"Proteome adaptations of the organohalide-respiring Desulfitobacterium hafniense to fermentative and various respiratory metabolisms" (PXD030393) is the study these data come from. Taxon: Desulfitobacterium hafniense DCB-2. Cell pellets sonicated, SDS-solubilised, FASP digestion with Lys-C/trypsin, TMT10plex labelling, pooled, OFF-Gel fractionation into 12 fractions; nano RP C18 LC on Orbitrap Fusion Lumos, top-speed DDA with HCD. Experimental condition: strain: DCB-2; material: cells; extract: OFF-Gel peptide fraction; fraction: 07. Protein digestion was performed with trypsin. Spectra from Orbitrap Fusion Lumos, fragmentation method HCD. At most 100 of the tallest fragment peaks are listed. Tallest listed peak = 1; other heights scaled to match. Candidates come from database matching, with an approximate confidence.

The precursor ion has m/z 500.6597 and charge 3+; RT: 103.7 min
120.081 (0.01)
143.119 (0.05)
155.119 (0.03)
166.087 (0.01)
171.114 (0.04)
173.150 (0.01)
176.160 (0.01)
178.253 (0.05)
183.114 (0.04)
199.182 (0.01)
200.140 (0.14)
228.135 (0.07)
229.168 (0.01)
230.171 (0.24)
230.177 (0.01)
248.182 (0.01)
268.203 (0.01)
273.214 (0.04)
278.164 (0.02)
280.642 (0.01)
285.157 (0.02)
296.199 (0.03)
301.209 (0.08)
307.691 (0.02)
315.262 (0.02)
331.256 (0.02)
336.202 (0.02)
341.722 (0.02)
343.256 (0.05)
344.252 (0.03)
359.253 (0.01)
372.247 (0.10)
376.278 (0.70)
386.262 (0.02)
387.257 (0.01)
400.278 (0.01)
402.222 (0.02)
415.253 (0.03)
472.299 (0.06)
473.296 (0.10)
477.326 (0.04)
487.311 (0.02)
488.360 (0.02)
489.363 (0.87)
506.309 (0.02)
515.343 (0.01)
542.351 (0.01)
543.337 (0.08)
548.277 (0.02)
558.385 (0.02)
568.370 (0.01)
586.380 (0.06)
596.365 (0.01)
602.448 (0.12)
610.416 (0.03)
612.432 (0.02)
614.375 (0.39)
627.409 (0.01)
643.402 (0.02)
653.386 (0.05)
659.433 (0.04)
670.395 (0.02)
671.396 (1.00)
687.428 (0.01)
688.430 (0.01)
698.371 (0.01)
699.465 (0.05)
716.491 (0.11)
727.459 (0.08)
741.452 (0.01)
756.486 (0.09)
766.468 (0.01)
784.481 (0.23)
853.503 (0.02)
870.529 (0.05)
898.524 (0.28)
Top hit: [TMT6plex]-AAELGLNILK[TMT6plex] - 0.99
Formula: C63[13C]8H124N14[15N]2O18
Calculated mass: 1498.9489 Da
Share of listed intensity explained: 82%
Backbone bonds with an ion: 8 of 9
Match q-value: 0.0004
Taxon: Desulfitobacterium hafniense
Stretches of unproven order: E3-L4
Identified fragments: [(143.119, "int LG-CO"), (171.114, "int LG"), (200.140, "int LN-CO"), (228.135, "int LN"), (230.171, "whole tag"), (273.214, "a1"), (285.157, "int GLN"), (301.209, "b1"), (344.252, "a2"), (359.253, "y1-NH3"), (372.247, "b2"), (376.278, "y1"), (473.296, "a3"), (489.363, "y2"), (586.380, "a4"), (596.365, "b4-H2O"), (602.448, "y3"), (614.375, "b4"), (643.402, "a5"), (653.386, "b5-H2O"), (671.396, "b5"), (699.465, "y4-NH3"), (716.491, "y4"), (756.486, "a6"), (766.468, "b6-H2O"), (784.481, "b6"), (870.529, "a7"), (898.524, "b7")]